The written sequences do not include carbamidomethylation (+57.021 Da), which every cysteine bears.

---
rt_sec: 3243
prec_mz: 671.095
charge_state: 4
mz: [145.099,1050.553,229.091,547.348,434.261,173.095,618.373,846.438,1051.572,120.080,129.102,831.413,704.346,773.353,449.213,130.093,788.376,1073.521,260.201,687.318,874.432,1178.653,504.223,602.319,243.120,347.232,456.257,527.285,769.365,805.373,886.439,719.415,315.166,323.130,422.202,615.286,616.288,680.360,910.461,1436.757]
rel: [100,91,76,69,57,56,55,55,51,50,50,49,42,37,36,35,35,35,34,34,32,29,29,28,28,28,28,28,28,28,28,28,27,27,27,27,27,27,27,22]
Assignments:
y2 260.20
y3 347.23
y4 434.26
y5 547.35
y6 618.37
y10 1050.55
y11 1178.65
y13 1436.76
b2 173.10
b7 805.37
y1-H2O 129.10
b8-H2O 886.44
a2 145.10
internal EKG 315.17
internal KNNV 456.26
immonium F 120.08
Suggested sequence: TAEFKNNVNNLEEKGFNNAISSLK [90%]
Calculated mass: 2680.3457 Da
Bond coverage: 10 of 23

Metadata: The origin of the sample is Cyprinus carpio. Recorded for this sample: material: skin mucus; treatment: Ichthyophthirius multifiliis exposure by cohabitation; time: 9 days post-exposure; group: exposed 9 days. Cleaved with trypsin. The peptides were measured on TripleTOF 5600.